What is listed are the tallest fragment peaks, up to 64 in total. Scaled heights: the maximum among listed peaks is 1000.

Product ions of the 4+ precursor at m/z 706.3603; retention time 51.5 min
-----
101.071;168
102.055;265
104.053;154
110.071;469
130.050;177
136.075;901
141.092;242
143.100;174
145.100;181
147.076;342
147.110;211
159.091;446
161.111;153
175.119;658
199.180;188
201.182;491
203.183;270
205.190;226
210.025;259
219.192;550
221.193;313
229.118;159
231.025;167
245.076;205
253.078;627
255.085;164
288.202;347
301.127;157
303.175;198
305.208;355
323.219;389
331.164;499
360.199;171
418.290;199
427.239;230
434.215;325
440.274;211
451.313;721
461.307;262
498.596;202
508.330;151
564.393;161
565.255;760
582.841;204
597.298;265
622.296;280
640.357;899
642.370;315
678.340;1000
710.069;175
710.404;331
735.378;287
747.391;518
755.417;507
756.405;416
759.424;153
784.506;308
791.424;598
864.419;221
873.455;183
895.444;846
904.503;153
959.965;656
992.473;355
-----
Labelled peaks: 101.071 is imm(Q); 102.055 is imm(E); 104.053 is imm(M); 110.071 is imm(H); 136.075 is imm(Y); 175.119 is y1; 245.076 is internal ED; 303.175 is y2; 331.164 is y5-NH3 2+; 427.239 is b8 3+; 434.215 is y3; 461.307 is b1; 565.255 is y4; 582.841 is b7 2+; 597.298 is b12 3+; 640.357 is b8 2+; 678.340 is y5; 747.391 is b10-H2O 2+; 756.405 is b10 2+; 791.424 is y6; 895.444 is b12 2+; 904.503 is y7; 959.965 is b13 2+
Proposed sequence: [iTRAQ8plex]-RIPIHNEDMTYDELILMMQR
Match probability: 0.99
Molecular formula: C115[13C]7H200N33[15N]O36S3
Explained intensity: 48%
Backbone bonds with an ion: 12 of 19
Residues the ladder does not order: I2-E7, M9-T10, Y11-D12

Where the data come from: Derived from Penaeus vannamei. Recorded for this sample: material: hepatopancreas; treatment: white spot syndrome virus infection; time: 12 h post infection. Enzymatic digestion was performed using trypsin. MS instrument: Q Exactive HF.